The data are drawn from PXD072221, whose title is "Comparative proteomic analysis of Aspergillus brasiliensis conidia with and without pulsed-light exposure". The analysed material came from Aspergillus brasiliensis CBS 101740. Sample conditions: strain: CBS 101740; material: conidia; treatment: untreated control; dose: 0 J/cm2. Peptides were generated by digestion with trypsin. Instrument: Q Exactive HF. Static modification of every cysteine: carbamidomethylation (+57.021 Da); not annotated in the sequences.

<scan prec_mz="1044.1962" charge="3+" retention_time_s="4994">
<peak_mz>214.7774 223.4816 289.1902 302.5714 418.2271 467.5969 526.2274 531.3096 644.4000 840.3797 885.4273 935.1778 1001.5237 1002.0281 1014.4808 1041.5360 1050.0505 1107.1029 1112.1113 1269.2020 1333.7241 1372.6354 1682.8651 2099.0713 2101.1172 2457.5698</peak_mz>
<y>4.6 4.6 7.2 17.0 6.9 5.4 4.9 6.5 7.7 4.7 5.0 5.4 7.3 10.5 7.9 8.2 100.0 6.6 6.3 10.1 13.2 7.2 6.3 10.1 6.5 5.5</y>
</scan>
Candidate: GIGADTMCLIPPANQDKFDITVELIEAAK
Probability correct: 0.60
Competing matches: something unlisted - 0.40
Annotated peaks: 289.1902 [y3], 418.2271 [y4], 531.3096 [y5], 644.4000 [y6], 1001.5237 [y18^2+], 1002.0281 [y18^2+ isotope], 1014.4808 [b10-H2O], 1041.5360 [y19-NH3^2+], 1050.0505 [y19^2+], 2099.0713 [y19]